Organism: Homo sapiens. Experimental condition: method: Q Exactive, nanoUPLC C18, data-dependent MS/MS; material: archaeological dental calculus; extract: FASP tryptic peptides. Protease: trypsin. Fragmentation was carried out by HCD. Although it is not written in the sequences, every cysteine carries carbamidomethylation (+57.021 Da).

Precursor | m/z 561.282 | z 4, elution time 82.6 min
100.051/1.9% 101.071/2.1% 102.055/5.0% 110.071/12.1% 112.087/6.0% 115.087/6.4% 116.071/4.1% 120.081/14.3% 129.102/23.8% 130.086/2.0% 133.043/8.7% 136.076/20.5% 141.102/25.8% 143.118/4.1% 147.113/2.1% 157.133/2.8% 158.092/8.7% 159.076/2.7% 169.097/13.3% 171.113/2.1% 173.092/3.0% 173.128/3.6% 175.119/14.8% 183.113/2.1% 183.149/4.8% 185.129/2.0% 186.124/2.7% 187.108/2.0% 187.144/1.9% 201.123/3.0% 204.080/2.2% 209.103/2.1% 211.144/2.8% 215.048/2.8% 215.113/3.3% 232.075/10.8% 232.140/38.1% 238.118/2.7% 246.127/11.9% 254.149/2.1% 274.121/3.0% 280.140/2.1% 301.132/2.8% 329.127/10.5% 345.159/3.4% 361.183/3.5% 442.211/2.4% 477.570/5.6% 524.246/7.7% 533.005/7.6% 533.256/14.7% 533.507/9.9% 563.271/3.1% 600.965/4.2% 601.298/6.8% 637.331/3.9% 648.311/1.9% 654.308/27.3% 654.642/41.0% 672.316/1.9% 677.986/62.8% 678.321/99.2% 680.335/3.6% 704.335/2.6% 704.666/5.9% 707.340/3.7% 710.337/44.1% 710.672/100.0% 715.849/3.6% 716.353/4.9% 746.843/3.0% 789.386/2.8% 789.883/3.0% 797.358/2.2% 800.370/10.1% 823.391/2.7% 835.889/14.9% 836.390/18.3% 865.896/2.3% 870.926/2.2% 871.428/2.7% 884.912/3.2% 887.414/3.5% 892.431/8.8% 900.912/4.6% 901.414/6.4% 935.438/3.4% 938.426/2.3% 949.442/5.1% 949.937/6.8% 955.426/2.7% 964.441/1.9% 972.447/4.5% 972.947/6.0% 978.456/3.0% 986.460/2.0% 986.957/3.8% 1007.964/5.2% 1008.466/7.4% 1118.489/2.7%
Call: IPACIAGERRYGTCIYQ(+0.98)GR (almost certain, 99%)
Modifications: deamidation on Q17
Monoisotopic mass: 2241.0783 Da
Share of listed intensity explained: 72%
Precursor neutral mass: 2241.099 Da
Peak assignments: imm E = 102.055, imm R-17 = 112.087, imm C(cam) = 133.043, imm Y = 136.076, y1-17 = 158.092, y1 = 175.119, a2 = 183.149, b2 = 211.144, y2-17 = 215.113, y2 = 232.140, internal PAC = 329.127, internal ACI = 345.159, y3 = 361.183, b4 = 442.211, y11^3 = 477.570, y4 = 524.246, y18^4 = 533.005, y18^4 M+1 = 533.256, y18^4 M+2 = 533.507, y14^3 = 563.271, y15^3 = 600.965, y15^3 M+1 = 601.298, y5 = 637.331, y16^3 = 654.308, y16^3 M+1 = 654.642, y17^3 = 677.986, y17^3 M+1 = 678.321, y11-17^2 = 707.340, y18^3 = 710.337, y18^3 M+1 = 710.672, y11^2 = 715.849, y11^2 M+1 = 716.353, y6 = 797.358, y13-17^2 = 800.370, y14-17^2 = 835.889, y14-17^2 M+1 = 836.390, y15-17^2 = 892.431, y8 = 955.426, y16-17^2 = 972.447, y16-17^2 M+1 = 972.947, y17-17^2 = 1007.964, y17-17^2 M+1 = 1008.466, y9 = 1118.489